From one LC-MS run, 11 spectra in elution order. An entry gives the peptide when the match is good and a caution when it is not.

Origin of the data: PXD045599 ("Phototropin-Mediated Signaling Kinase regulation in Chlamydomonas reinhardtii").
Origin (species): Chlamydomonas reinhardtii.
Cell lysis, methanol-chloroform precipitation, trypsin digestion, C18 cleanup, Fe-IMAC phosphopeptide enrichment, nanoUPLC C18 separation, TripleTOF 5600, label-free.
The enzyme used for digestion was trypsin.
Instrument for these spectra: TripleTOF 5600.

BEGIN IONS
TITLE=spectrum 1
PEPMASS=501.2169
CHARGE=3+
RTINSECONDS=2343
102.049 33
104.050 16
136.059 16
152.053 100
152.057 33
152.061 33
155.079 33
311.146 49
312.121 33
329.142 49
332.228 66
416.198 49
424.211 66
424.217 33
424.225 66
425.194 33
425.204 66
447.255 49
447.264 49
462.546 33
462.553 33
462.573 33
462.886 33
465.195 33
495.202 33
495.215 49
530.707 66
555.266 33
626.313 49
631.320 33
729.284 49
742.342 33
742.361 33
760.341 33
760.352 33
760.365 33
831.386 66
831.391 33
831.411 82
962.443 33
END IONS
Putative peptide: QAELMAES(ph)DDGKK (0.99)
Intensity explained: 40%
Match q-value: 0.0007
Precursor neutral mass: 1500.629 Da
Residues the ladder does not order: Q1-E3, M5-E7, S8-D9, G11-K13
Matched peaks: {"imm. M": 104.05, "b3-NH3": 312.12, "b3": 329.14, "y3": 332.23, "y8-H3PO4²⁺": 416.20, "b4-H2O": 424.22, "b4-NH3": 425.20, "y4": 447.26, "parent-H2O³⁺": 495.22, "y9²⁺": 530.71, "b5-H2O": 555.27, "y6": 729.28, "y7-H3PO4": 760.35, "y8-H3PO4": 831.39, "y9-H3PO4": 962.44}

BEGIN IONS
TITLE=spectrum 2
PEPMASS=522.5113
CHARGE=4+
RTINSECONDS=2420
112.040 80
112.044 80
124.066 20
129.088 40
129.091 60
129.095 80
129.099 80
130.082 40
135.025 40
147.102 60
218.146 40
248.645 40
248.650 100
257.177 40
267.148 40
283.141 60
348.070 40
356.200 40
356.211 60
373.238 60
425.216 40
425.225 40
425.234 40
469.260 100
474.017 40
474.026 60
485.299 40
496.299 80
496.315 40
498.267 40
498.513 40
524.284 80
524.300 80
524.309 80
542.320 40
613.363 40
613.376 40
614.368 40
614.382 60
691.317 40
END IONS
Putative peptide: RQAS(ph)VSS(ph)KDGAVKPNAIAK (0.40); else RQAS(ph)VS(ph)SKDGAVKPNAIAK (0.40); else RQASVS(ph)S(ph)KDGAVKPNAIAK (0.05)
Precursor neutral mass: 2086.016 Da
Matched peaks, assuming the first: {"y2": 218.15, "a2": 257.18, "b3": 356.20, "b4-H3PO4": 425.23, "b5-H3PO4": 524.30, "y11²⁺": 542.32, "y6": 613.36}

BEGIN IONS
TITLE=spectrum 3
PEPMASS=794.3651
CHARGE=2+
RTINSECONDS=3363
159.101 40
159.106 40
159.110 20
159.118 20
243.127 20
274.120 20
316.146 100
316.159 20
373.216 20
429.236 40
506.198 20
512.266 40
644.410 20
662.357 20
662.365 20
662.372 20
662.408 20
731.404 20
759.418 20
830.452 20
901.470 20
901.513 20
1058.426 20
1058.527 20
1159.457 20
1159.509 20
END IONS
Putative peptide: SVELTNDS(ph)PGM(ox)LTK (0.90)
Intensity explained: 12%
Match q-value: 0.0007
Precursor neutral mass: 1586.716 Da
Residues the ladder does not order: S1-L4, N6-S8, P9-K14
Matched peaks: {"b4": 429.24, "y6": 662.36, "y9": 1058.43}

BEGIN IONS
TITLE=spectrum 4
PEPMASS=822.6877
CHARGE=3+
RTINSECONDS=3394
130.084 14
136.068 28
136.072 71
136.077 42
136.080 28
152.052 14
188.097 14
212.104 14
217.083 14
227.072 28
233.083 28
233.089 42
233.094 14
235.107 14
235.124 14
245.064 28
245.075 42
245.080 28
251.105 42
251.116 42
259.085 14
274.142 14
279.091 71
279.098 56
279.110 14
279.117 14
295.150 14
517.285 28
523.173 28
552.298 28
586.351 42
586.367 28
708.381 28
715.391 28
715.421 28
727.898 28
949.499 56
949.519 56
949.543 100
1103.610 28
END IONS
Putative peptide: YDEDEEDGPGGTAT(ph)PHEGLQLR (0.85)
Intensity explained: 30%
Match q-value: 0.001
Precursor neutral mass: 2465.041 Da
Residues the ladder does not order: Y1-D2, E3-D4, E5-T14, P15-H16, G18-R22
Matched peaks: {"imm. Y": 136.08, "internal GPG": 212.10, "a2": 251.11, "b2": 279.10, "b4": 523.17, "y10-H3PO4²⁺": 552.30, "y5": 586.37, "y14-H3PO4²⁺": 708.38, "y6": 715.42, "y8": 949.52, "y10-H3PO4": 1103.61}

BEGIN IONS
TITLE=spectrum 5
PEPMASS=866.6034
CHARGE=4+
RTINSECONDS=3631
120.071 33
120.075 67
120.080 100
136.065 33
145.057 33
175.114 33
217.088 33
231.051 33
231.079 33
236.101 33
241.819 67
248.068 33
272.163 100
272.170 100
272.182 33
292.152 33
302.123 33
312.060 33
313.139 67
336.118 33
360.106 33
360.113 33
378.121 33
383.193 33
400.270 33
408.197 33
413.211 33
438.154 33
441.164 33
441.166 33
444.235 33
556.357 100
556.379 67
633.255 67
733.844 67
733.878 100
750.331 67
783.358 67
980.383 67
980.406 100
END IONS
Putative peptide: KYDDEVDDFS(ph)DDGS(ph)DVPLSDSDSEDRKPR (0.25); else KYDDEVDDFS(ph)DDGSDVPLS(ph)DSDSEDRKPR (0.10); else KYDDEVDDFSDDGS(ph)DVPLS(ph)DSDSEDRKPR (0.05); else KYDDEVDDFS(ph)DDGSDVPLSDS(ph)DSEDRKPR (0.05)
Precursor neutral mass: 3462.384 Da
Matched peaks, assuming the first: {"imm. F": 120.08, "y2": 272.17, "y3": 400.27, "y7²⁺": 444.24, "y4": 556.36, "b5-H2O": 633.26, "b6": 750.33, "b8": 980.38}

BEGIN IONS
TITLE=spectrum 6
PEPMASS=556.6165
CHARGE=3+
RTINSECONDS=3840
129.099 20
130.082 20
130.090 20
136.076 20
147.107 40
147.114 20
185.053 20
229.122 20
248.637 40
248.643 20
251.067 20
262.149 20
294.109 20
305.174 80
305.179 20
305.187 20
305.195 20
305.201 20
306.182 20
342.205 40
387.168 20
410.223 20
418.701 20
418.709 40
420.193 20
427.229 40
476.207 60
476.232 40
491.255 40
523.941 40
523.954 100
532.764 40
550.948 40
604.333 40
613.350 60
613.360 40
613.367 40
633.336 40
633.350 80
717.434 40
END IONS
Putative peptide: RRNS(ph)LEDLLADSAK (0.90)
Intensity explained: 32%
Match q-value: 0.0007
Precursor neutral mass: 1666.828 Da
Residues the ladder does not order: R1-E6, A10-D11, S12-A13
Matched peaks: {"y1-NH3": 130.09, "y1": 147.11, "b4-H3PO4²⁺": 248.64, "y3": 305.18, "internal DLL": 342.21, "b3-NH3": 410.22, "b6²⁺": 418.70, "b7²⁺": 476.21, "y5": 491.26, "parent-H3PO4³⁺": 523.95, "y6": 604.33, "b11-H3PO4²⁺": 633.34}

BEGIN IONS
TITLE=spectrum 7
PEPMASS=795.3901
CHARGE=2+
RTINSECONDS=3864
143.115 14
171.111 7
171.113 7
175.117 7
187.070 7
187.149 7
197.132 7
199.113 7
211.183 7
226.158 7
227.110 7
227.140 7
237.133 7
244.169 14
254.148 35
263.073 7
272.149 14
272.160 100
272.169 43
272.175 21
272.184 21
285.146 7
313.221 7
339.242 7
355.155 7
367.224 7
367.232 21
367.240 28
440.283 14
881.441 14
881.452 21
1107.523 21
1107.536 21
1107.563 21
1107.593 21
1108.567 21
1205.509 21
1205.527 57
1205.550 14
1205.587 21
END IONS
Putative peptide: GLTIPEPEQSVS(ph)PR (0.70); else GLTIPEPEQS(ph)VSPR (0.20)
Precursor neutral mass: 1588.766 Da
Matched peaks, assuming the first: {"a2": 143.12, "b2": 171.11, "y1": 175.12, "a3": 244.17, "b3-H2O": 254.15, "b3": 272.16, "y2": 272.18, "b4-H2O": 367.23, "y8-H3PO4": 881.45, "y10-H3PO4": 1107.54, "y10": 1205.53}

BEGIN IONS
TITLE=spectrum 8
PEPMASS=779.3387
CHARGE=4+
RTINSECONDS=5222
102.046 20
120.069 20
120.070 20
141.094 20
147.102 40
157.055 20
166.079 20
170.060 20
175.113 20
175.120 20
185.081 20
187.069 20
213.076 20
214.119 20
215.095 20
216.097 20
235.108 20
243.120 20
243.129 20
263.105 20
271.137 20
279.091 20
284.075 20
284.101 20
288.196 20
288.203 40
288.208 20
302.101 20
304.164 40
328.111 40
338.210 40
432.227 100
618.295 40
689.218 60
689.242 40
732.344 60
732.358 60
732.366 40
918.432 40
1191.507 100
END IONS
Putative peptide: ELLM(ox)PDDMDDLVDADDFDDGENWQER (0.35); else ELLMPDDM(ox)DDLVDADDFDDGENWQER (0.25)
Precursor neutral mass: 3113.326 Da
Matched peaks, assuming the first: {"y1": 175.12, "internal DAD": 302.10, "y2": 304.16, "b3-H2O": 338.21, "y3": 432.23, "y4": 618.30, "internal PDDMDD": 689.22, "y5": 732.34, "y7": 918.43}

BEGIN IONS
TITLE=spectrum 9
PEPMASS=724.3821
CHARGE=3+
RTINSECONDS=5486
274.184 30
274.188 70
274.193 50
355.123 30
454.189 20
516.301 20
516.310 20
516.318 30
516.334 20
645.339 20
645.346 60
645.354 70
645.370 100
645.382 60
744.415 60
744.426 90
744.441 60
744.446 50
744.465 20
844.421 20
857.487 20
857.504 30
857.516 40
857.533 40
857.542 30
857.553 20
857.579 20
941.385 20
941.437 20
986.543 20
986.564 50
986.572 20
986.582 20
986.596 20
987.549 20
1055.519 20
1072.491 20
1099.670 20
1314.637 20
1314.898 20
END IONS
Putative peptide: EDQVDDKELLELVELEVR (0.90)
Intensity explained: 29%
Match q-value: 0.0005
Precursor neutral mass: 2170.124 Da
Residues the ladder does not order: E1-L9, L15-E16, V17-R18
Matched peaks: {"y2": 274.19, "b3-H2O": 355.12, "b4-H2O": 454.19, "y4": 516.32, "y5": 645.35, "y6": 744.43, "y7": 857.50, "b8-H2O": 941.39, "y8": 986.54, "b9": 1072.49}

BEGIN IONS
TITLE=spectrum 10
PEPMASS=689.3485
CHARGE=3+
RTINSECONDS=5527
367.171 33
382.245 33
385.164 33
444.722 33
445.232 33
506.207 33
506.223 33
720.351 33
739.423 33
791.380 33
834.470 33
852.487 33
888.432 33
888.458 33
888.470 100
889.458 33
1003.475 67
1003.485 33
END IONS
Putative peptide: GVSLAELS(ph)LIDPATIDSER (0.50); else GVS(ph)LAELSLIDPATIDSER (0.40)
Precursor neutral mass: 2065.024 Da
Matched peaks, assuming the first: {"y8²⁺": 444.72, "y4": 506.22, "y6": 720.35, "y7": 791.38, "b9-H3PO4": 852.49, "y8": 888.43, "y9": 1003.48}

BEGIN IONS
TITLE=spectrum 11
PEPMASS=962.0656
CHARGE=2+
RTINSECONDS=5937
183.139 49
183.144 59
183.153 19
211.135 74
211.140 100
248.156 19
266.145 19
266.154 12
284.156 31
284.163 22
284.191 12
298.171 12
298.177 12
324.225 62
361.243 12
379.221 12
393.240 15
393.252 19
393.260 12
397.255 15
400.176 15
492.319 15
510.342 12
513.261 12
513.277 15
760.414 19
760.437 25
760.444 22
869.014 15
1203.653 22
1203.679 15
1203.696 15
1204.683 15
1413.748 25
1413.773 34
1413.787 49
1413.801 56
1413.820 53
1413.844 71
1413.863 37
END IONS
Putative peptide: SVPILPISGWLGDNLITK (0.90)
Intensity explained: 15%
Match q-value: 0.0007
Precursor neutral mass: 1922.117 Da
Residues the ladder does not order: S1-V2, P6-I7, S8-L11, G12-L15, T17-K18
Matched peaks: {"y2": 248.16, "b3-H2O": 266.15, "b3": 284.16, "y3": 361.24, "b5-H2O": 492.32, "y7": 760.41, "y16²⁺": 869.01, "y11": 1203.65, "y13": 1413.77}